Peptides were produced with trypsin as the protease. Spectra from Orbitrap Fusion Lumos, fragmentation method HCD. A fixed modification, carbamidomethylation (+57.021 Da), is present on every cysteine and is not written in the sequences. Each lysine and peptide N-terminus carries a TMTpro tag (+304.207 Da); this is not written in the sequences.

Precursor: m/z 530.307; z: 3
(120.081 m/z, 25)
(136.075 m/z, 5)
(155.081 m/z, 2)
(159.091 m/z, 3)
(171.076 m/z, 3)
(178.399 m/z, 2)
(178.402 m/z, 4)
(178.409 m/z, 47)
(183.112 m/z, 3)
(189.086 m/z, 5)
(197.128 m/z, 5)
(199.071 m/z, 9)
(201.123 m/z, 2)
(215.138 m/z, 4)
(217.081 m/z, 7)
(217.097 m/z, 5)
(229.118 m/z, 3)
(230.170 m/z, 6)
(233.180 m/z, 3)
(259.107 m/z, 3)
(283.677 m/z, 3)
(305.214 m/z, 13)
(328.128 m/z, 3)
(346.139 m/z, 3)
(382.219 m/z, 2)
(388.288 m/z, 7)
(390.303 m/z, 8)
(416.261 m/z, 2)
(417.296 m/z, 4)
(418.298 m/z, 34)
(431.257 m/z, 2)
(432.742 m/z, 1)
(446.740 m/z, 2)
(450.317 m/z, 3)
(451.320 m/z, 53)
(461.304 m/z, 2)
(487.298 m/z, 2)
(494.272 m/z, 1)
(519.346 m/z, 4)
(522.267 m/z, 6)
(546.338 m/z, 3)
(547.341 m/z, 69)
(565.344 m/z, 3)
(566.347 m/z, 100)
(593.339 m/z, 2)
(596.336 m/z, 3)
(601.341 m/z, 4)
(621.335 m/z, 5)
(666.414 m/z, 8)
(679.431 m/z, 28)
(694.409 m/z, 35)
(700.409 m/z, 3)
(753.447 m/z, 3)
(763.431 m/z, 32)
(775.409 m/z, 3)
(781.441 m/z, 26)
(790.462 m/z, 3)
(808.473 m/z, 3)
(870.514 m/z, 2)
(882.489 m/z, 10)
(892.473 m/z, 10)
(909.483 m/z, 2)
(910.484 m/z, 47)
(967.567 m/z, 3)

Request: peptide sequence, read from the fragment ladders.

Precursor m/z = 530.307, charge = 3+, neutral mass = 1587.899 Da.

The y ladder begins at 19.018 (water plus a proton) and is read from the C-terminus:
y1 451.320: +432.302 = K(+304.21)
y2 566.347: +115.027 = D
y3 679.431: +113.084 = L/I
y4 808.473: +129.042 = E
From the last y ion up to MH+: 780.43 = a gap, left open

b series, reading in from the N-terminus, initial value a proton (1.007):
b1 418.298: +417.291 = L/I with the terminal +304.21
b2 547.341: +129.043 = E
b3 694.409: +147.068 = F
b4 781.441: +87.032 = S
b5 910.484: +129.043 = E
Taking water and the last b ion from MH+ leaves 660.41 = a gap, left open

The peptide in the match is IEFSELDK, at 1587.901 Da by calculation. These steps cannot tell L from I.

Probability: 0.99
What each peak is: 451.320: y1, 566.347: y2, 283.677: y2(2+), 679.431: y3, 808.473: y4, 418.298: b1, 547.341: b2, 694.409: b3, 781.441: b4, 910.484: b5, 790.462: y4-H2O, 763.431: b4-H2O, 892.473: b5-H2O, 390.303: a1, 519.346: a2, 666.414: a3, 753.447: a4, 882.489: a5, 189.086: internal SE-CO, 199.071: internal SE-H2O, 201.123: internal LD-CO, 217.081: internal SE, 229.118: internal LD, 120.081: F immonium, 305.214: intact tag